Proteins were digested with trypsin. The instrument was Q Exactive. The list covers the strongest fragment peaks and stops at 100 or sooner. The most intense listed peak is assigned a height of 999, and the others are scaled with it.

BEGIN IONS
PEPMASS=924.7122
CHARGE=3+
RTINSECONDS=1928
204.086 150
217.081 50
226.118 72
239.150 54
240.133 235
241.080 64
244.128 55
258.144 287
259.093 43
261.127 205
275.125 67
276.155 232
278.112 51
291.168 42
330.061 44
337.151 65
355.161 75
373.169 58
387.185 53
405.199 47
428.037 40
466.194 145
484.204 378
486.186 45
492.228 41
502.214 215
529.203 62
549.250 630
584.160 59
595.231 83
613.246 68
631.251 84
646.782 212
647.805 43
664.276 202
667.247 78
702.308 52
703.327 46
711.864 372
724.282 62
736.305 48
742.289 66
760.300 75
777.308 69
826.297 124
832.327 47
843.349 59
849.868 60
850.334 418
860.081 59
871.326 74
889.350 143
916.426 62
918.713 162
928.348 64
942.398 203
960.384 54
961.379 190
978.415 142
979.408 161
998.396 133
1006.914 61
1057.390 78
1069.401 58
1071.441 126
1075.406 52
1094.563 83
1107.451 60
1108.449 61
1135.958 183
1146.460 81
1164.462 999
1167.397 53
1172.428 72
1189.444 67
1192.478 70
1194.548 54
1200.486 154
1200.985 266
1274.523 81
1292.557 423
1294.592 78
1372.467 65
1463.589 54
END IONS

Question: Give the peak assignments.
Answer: 276.155 -> y(2) | 405.199 -> y(3) | 492.228 -> y(4) | 549.250 -> y(5) | 275.125 -> y(5)^2 | 664.276 -> y(6) | 850.334 -> y(8) | 1107.451 -> y(10) | 1164.462 -> y(11) | 1292.557 -> y(12) | 646.782 -> y(12)^2 | 942.398 -> y(17)^2 | 1006.914 -> y(18)^2 | 1071.441 -> y(19)^2 | 1135.958 -> y(20)^2 | 1200.486 -> y(21)^2 | 843.349 -> y(22)^3 | 373.169 -> b(3) | 502.214 -> b(4) | 631.251 -> b(5) | 760.300 -> b(6) | 889.350 -> b(7) | 1075.406 -> b(9) | 1189.444 -> b(10) | 595.231 -> b(10)^2 | 258.144 -> y(2)-H2O | 387.185 -> y(3)-H2O | 832.327 -> y(8)-H2O | 960.384 -> y(9)-H2O | 961.379 -> y(9)-NH3 | 1146.460 -> y(11)-H2O | 702.308 -> y(13)-NH3^2 | 998.396 -> y(18)-NH3^2 | 355.161 -> b(3)-H2O | 484.204 -> b(4)-H2O | 613.246 -> b(5)-H2O | 742.289 -> b(6)-H2O | 871.326 -> b(7)-H2O | 928.348 -> b(8)-H2O | 1057.390 -> b(9)-H2O | 529.203 -> b(9)-H2O^2 | 1172.428 -> b(10)-NH3 | 217.081 -> a(2) | 918.713 -> precursor-H2O^3 | 241.080 -> EE-H2O internal | 244.128 -> DK internal | 259.093 -> EE internal | 278.112 -> NY internal | 1108.449 -> y(10)+i | 1200.985 -> y(21)^2+i

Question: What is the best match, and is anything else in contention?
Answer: EDKEEEEGENYQKGEQGEDGSEEK
ID confidence: firm, 99%